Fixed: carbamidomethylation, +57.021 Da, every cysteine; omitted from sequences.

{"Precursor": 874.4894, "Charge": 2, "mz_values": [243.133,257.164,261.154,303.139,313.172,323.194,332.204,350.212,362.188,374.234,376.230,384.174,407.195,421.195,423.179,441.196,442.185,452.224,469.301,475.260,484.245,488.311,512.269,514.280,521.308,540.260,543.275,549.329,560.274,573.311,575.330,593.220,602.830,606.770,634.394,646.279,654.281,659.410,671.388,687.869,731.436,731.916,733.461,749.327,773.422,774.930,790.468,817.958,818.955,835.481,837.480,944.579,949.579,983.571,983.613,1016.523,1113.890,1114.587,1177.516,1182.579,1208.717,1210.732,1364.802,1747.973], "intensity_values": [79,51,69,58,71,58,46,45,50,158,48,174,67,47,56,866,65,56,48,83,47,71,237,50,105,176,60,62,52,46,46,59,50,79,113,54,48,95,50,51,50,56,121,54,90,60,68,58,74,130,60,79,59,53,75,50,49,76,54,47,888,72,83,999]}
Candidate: not identified
Precursor neutral mass: 1746.964 Da

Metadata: Organism(s): Mus musculus. The study asks how loss of the transmembrane protein TMEM232 causes immotile, malformed sperm and male infertility in mice. Sperm from caudal epididymides of three Tmem232 knockout and three wild-type adult mice were compared by TMT-labelled quantitative proteomics. Protease for the digest: trypsin. Instrument = timsTOF Pro. Note that fragments of known charge are reported as if singly charged.